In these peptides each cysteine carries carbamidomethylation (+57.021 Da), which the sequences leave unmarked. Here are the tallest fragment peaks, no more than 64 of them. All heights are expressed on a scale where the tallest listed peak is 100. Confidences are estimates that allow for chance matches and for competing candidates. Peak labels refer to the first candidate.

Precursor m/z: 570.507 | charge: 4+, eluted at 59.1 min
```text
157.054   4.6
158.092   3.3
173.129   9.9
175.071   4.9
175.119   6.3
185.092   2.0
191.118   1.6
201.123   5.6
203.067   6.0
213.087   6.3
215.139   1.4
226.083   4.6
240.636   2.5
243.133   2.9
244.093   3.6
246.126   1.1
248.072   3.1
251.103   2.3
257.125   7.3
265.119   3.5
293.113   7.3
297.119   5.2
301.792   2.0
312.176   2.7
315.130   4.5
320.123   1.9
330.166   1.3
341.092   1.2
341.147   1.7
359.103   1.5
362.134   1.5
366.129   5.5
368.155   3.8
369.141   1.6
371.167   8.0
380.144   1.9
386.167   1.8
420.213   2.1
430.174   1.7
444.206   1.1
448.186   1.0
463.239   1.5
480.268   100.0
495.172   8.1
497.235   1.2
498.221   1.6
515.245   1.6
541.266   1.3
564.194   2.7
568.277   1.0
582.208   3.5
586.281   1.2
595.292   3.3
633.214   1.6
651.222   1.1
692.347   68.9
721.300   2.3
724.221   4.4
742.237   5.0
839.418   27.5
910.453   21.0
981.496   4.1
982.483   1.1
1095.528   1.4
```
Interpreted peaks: 158.092 y1-NH3, 173.129 internal-IS-CO, 175.071 a2, 175.119 y1, 185.092 internal-PD-CO, 201.123 internal-IS, 203.067 b2, 213.087 internal-PD, 215.139 internal-LE-CO, 226.083 internal-EN-H2O, 240.636 y4++, 243.133 internal-LE, 244.093 internal-EN, 248.072 internal-SC, 257.125 internal-NAA, 265.119 internal-YE-CO, 293.113 internal-YE, 297.119 internal-ENA-H2O, 312.176 y2, 315.130 internal-ENA, 330.166 internal-SLE, 362.134 internal-YES-H2O, 366.129 b3, 380.144 internal-YES, 386.167 internal-ENAA, 420.213 y7++, 444.206 internal-SLEN, 448.186 internal-SCIS, 463.239 y4-NH3, 480.268 y4, 495.172 b4, 564.194 b5-H2O, 582.208 b5, 595.292 y5, 692.347 y6, 724.221 b6-H2O, 742.237 b6, 839.418 y7, 910.453 y8, 981.496 y9, 1095.528 y10
Putative peptide: SDYESCISLENAAFPDPAHR, 99%
Modified residues: only the fixed ones | Molecular formula: C97H143N27O35S | Calculated monoisotopic mass: 2277.9961 Da | Matched intensity: 88% | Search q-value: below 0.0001 | Protein: N-acetyltransferase domain-containing protein (SMACR_12102, A0A8S9A360) | Residues: 81-100 | Taxon: Sordaria macrospora | Measured neutral mass: 2277.999 Da | Residues whose order the peaks leave open: S1-D2, I7-E10, P17-A18

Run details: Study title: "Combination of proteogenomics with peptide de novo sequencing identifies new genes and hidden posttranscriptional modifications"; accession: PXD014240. The sample originates from Sordaria macrospora. Sample details: strain: R19027 (wild type); genotype: wild type; genome: PRJNA391581; material: mycelium; time: 7 days; medium: BMM liquid medium; method: trypsin digestion, pH 8. enzyme=trypsin.